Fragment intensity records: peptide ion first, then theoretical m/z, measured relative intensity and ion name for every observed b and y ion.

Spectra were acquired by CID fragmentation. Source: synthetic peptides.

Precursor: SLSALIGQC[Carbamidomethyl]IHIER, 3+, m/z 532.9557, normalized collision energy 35
175.119 1 y1
201.123 9 b2
209.126 1 y3++
277.656 1 y4++
288.155 2 b3
304.162 1 y2
334.198 1 y5++
359.193 1 b4
414.213 3 y6++
417.246 1 y3
472.277 8 b5
478.243 5 y7++
506.753 56 y8++
554.305 1 y4
563.295 36 y9++
585.361 12 b6
619.837 19 y10++
642.382 2 b7
647.353 1 b12++
655.356 12 y11++
667.389 1 y5
698.872 100 y12++
755.414 1 y13++
770.441 1 b8
827.419 1 y6
930.471 1 b9
955.478 1 y7
1012.499 1 y8
1043.555 1 b10

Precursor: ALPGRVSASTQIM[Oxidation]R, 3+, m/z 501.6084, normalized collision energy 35
175.119 1 y1
185.128 11 b2
218.123 1 y3++
248.156 1 b5++
282.152 1 y4++
282.181 1 b3
322.154 1 y2
332.676 1 y5++
339.203 1 b4
341.206 1 b7++
376.192 2 y6++
376.724 2 b8++
411.711 1 y7++
420.240 1 b9++
435.238 4 y3
455.227 1 y8++
470.764 2 b10++
495.304 6 b5
504.761 1 y9++
534.793 2 b11++
563.297 2 y4
591.336 2 b12++
594.372 4 b6
611.322 2 y11++
659.848 100 y12++
664.853 3 b13++
681.404 1 b7
716.390 1 y13++
751.377 1 y6
752.441 1 b8
822.414 1 y7
839.473 1 b9
909.446 1 y8
940.521 1 b10

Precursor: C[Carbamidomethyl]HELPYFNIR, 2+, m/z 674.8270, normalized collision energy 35
288.203 1 y2
298.097 26 b2
319.142 1 b5++
356.692 1 y5++
400.673 1 b6++
402.246 2 y3
405.219 1 y6++
427.139 29 b3
461.761 1 y7++
474.208 1 b7++
526.282 1 y8++
531.229 1 b8++
540.224 29 b4
549.314 2 y4
587.771 1 b9++
594.812 8 y9++
637.276 1 b5
712.378 2 y5
800.340 1 b6
809.430 100 y6
922.515 33 y7
947.408 2 b7
1051.557 38 y8
1061.451 1 b8
1174.535 2 b9
1188.616 1 y9

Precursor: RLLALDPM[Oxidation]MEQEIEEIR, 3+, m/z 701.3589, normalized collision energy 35
270.192 2 b2
284.202 5 b5++
288.203 26 y2
330.190 4 y5++
383.277 7 b3
390.242 8 b7++
394.711 2 y6++
417.246 40 y3
454.314 9 b4
463.760 15 b8++
523.262 10 y8++
529.280 27 b9++
546.288 72 y4
567.398 44 b5
588.782 34 y9++
593.802 62 b10++
657.831 39 b11++
659.372 73 y5
682.425 100 b6
710.826 32 y11++
722.352 87 b12++
768.339 28 y12++
778.894 81 b13++
779.477 81 b7
788.415 40 y6
824.881 2 y13++
843.415 51 b14++
860.400 3 y14++
907.937 78 b15++
916.473 47 y7
926.513 30 b8
964.479 95 b16++
973.484 3 y16++
1045.516 22 y8
1057.553 13 b9
1176.557 19 y9
1186.596 11 b10
1314.654 2 b11
1420.645 1 y11
1443.697 1 b12
1556.781 1 b13

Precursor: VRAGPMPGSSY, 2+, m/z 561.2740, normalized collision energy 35
182.081 5 y1
241.148 1 b5++
256.177 3 b2
269.113 9 y2
327.214 2 b3
355.194 1 b7++
356.145 1 y3
384.235 2 b4
413.167 2 y4
427.221 3 b9++
470.737 17 b10++
481.288 1 b5
510.219 91 y5
612.329 100 b6
641.260 1 y6
709.381 1 b7
738.313 1 y7
766.403 5 b8
795.334 1 y8
853.435 13 b9
866.371 6 y9
940.467 7 b10
1022.472 1 y10

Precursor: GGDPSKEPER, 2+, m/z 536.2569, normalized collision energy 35
175.119 5 y1
230.077 1 b3
304.162 1 y2
327.130 3 b4
329.680 7 y5++
373.196 5 y6++
401.214 21 y3
414.162 5 b5
421.722 100 y7++
449.201 2 b9++
479.235 9 y8++
507.746 6 y9++
530.257 29 y4
542.257 1 b6
658.352 8 y5
671.299 10 b7
745.384 5 y6
768.352 1 b8
842.437 8 y7
897.395 2 b9

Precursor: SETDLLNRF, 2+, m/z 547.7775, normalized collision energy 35
166.086 8 y1
217.082 37 b2
275.161 1 y4++
318.130 12 b3
322.187 18 y2
389.216 1 y6++
433.157 16 b4
436.230 100 y3
439.740 25 y7++
465.238 87 b8++
504.261 2 y8++
546.241 1 b5
549.314 38 y4
659.325 38 b6
662.398 31 y5
773.368 6 b7
777.425 34 y6
878.473 82 y7
929.469 31 b8
1007.516 1 y8

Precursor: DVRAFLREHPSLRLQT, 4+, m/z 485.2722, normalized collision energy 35
186.106 1 b3++
215.103 1 b2
248.124 1 y2
286.836 1 b7+++
295.158 1 b5++
359.216 1 y6++
360.865 1 y9+++
361.208 1 y3
371.204 1 b3
375.537 5 b9+++
407.743 96 y7++
407.888 96 b10+++
429.751 1 b7++
436.898 8 b11+++
442.241 1 b4
450.593 1 y11+++
474.593 1 b12+++
494.272 5 b8++
499.616 1 y12+++
517.309 3 y4
523.295 1 y13+++
526.627 2 b13+++
540.793 2 y9++
562.802 100 b9++
589.309 1 b5
608.352 1 y15+++
618.844 1 y10++
630.393 10 y5
675.386 1 y11++
702.393 1 b6
711.386 1 b12++
717.425 9 y6
748.920 1 y12++
784.439 1 y13++
814.478 2 y7
845.979 1 b14++
858.494 1 b7
951.537 1 y8
987.537 1 b8

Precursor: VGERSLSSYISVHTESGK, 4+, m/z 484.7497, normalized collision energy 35
146.087 1 y3++
147.113 3 y1
157.097 4 b2
204.134 1 y2
220.110 1 y6+++
221.624 1 b4++
253.133 3 y7+++
261.132 2 y5++
265.140 2 b5++
282.143 4 y8+++
286.140 3 b3
291.166 6 y3
319.838 8 y9+++
321.682 8 b6++
329.661 23 y6++
365.198 8 b7++
374.193 10 y10+++
379.196 11 y7++
403.203 14 y11+++
408.714 7 b8++
420.209 9 y4
422.712 47 y8++
432.214 23 y12+++
442.241 10 b4
469.909 36 y13+++
472.581 31 b13+++
479.254 21 y9++
490.246 2 b9++
506.263 5 b14+++
521.257 16 y5
529.273 6 b5
546.788 10 b10++
549.278 4 b15+++
560.785 42 y10++
590.304 7 b11++
593.967 78 y16+++
597.295 11 b17+++
604.301 79 y11++
639.838 13 b12++
642.357 29 b6
647.817 100 y12++
658.315 16 y6
704.359 3 y13++
708.367 3 b13++
729.389 11 b7
747.875 2 y14++
757.384 6 y7
816.421 7 b8
823.413 2 b15++
825.926 1 y15++
844.416 11 y8
918.958 1 y17++
957.500 1 y9
979.484 3 b9
1092.568 1 b10
1179.600 1 b11

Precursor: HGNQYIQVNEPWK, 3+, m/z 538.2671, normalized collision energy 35
167.100 1 y2++
219.098 4 b4++
280.147 1 y4++
300.630 45 b5++
309.131 2 b3
333.192 2 y2
337.169 2 y5++
357.172 100 b6++
386.703 9 y6++
421.201 30 b7++
430.245 13 y3
437.189 25 b4
450.732 27 y7++
470.735 68 b8++
507.274 16 y8++
527.757 5 b9++
559.287 7 y4
588.806 2 y9++
592.278 12 b10++
600.253 60 b5
640.805 6 b11++
652.835 1 y10++
673.330 53 y5
713.337 22 b6
733.844 7 b12++
738.367 1 y12++
772.399 43 y6
841.395 20 b7
900.457 68 y7
940.464 3 b8
1013.541 4 y8
1183.549 1 b10

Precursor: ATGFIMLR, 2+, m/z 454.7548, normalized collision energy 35
173.092 19 b2
175.119 5 y1
230.114 1 b3
266.667 1 y4++
288.203 9 y2
340.202 1 y5++
368.712 5 y6++
377.182 21 b4
419.236 49 y7++
419.243 49 y3
490.266 19 b5
532.328 55 y4
621.307 7 b6
679.396 8 y5
734.391 6 b7
736.417 100 y6
837.465 1 y7

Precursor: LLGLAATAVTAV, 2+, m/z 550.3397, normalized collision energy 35
189.123 9 y2
227.175 4 b2
284.197 2 b3
290.171 46 y3
389.239 13 y4
397.281 6 b4
460.277 35 y5
468.318 15 b5
539.355 34 b6
561.324 25 y6
632.361 12 y7
640.403 30 b7
703.398 7 y8
711.440 17 b8
810.508 100 b9
816.483 1 y9
873.504 4 y10
911.556 39 b10
982.593 53 b11
986.588 1 y11

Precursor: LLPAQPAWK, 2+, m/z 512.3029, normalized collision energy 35
147.113 1 y1
227.175 6 b2
251.145 1 y4++
315.174 1 y5++
324.228 1 b3
333.192 1 y2
350.692 1 y6++
395.265 1 b4
399.219 100 y7++
404.229 1 y3
455.761 1 y8++
501.282 1 y4
523.324 1 b5
620.377 1 b6
629.341 1 y5
691.414 1 b7
700.378 1 y6
797.430 21 y7
877.493 1 b8
910.515 1 y8

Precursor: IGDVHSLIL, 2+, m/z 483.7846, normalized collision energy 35
171.113 2 b2
245.186 18 y2
261.637 1 b5++
286.140 3 b3
291.684 1 y5++
305.153 1 b6++
341.218 1 y6++
358.270 1 y3
361.695 7 b7++
385.208 1 b4
398.732 1 y7++
418.237 72 b8++
427.243 2 y8++
445.302 3 y4
522.267 9 b5
582.361 3 y5
609.299 4 b6
681.429 2 y6
722.383 70 b7
796.456 6 y7
835.467 100 b8
853.478 9 y8